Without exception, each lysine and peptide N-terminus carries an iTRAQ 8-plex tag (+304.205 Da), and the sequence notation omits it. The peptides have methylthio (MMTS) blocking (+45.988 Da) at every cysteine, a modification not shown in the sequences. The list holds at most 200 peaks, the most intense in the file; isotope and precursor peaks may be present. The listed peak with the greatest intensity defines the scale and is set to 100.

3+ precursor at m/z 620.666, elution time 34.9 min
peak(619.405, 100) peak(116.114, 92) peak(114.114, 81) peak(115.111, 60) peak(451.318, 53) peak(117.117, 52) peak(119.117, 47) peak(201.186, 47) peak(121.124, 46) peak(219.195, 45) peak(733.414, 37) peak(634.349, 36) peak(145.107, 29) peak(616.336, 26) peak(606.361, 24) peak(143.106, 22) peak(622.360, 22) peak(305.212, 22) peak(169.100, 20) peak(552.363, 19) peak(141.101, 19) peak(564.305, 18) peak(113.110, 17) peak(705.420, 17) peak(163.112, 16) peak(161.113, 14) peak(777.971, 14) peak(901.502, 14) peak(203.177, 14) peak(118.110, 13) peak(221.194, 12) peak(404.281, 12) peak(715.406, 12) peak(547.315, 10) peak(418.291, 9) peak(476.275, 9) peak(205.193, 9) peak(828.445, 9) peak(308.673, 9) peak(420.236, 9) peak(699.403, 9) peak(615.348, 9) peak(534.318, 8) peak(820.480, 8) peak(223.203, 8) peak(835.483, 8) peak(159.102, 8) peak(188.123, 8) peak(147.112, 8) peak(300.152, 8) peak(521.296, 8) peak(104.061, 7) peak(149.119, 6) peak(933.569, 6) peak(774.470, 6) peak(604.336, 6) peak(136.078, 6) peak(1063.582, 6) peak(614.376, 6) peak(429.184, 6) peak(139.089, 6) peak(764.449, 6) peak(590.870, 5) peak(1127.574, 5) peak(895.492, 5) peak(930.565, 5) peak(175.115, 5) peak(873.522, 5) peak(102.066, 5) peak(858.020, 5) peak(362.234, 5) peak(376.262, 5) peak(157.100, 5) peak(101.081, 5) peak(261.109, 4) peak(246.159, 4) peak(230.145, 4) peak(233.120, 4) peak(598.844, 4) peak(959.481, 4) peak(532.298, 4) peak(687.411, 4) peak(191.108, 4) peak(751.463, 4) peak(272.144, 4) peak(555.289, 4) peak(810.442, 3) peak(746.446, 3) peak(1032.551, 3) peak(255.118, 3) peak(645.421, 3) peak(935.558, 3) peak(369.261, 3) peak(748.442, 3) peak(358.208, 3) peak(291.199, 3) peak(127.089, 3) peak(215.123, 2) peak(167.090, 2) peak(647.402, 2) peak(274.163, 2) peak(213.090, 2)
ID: GNASVPAMEM[Oxidation]TK
How sure: 99%
Mods: oxidation on M10
Calculated mass: 1858.9742 Da
Intensity explained: 47%
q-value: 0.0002
Order not shown by the fragments: P6-A7
What each peak is:
reporter ion: 116.114
reporter ion: 114.114
reporter ion: 115.111
y(1): 451.318
reporter ion: 117.117
reporter ion: 119.117
b(5): 733.414
b(4): 634.349
b(4)-H2O: 616.336
tag ion: 305.212
y(2): 552.363
reporter ion: 113.110
a(5): 705.420
b(7): 901.502
reporter ion: 118.110
b(5)-H2O: 715.406
b(3): 547.315
b(2): 476.275
y(4): 828.445
y(3): 699.403
y(7)-CH4SO: 1063.582
y(4)-CH4SO: 764.449
y(7): 1127.574
y(5)-CH4SO: 895.492
b(1): 362.234
y(5): 959.481
y(7)-H2O^2+: 555.289
y(4)-H2O: 810.442
b(8): 1032.551

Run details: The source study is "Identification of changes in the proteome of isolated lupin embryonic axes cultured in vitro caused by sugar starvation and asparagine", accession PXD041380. Species in the dataset: Lupinus albus and Lupinus mutabilis. Experimental condition: material: embryonic axes; time: 96 h in vitro culture; medium: Heller medium. Protein cleavage by trypsin. Instrument for these spectra: Q Exactive.